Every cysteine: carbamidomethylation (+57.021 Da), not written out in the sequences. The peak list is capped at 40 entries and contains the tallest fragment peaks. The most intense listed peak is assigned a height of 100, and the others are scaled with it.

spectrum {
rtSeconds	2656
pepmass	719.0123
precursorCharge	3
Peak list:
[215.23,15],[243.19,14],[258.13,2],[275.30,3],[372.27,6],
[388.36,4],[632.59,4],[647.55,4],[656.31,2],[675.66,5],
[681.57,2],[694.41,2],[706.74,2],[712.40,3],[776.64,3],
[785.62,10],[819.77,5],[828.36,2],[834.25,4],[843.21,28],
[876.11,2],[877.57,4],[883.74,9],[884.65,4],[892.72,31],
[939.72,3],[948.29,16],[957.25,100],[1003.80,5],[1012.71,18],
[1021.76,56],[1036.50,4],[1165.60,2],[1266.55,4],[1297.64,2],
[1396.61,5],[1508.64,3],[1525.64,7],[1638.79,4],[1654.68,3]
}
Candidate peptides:
1) IEEVDEERYDTEMKLQK | confident
Chemical formula: C91H147N23O35S
Error: +0.0 ppm
Intensity explained: 80%
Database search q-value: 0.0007
Source protein: Troponin I, fast skeletal muscle (TNNI2, A0ABM5F8N1)
Observed mass: 2154.015 Da
Stretches of unproven order: R8-D10, T11-E12, M13-K14, Q16-K17
Identified fragments: 957.25 y15++, 1021.76 y16++, 892.72 y14++, 843.21 y13++, 1012.71 y16-H2O++, 948.29 y15-H2O++, 215.23 a2+, 243.19 b2+, 785.62 y12++, 883.74 y14-H2O++, 372.27 b3+, 877.57 y7+, 388.36 y3+, 1508.64 b12+, 275.30 y2+, 656.31 y10++, 258.13 y2-NH3+

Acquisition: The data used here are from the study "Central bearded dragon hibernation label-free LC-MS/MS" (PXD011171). The sample material stems from Pogona vitticeps. The study profiles transcriptome and proteome changes across the hibernation season in a reptile, the central bearded dragon. Brain, heart and skeletal muscle were taken from three male animals per time point; proteomics compared late hibernation with 2 months post-arousal using label-free quantification. Enzyme used for proteolysis: trypsin. Mass spectrometer: Orbitrap Fusion Lumos. Fragment masses are of low resolution, good to about 0.5 m/z.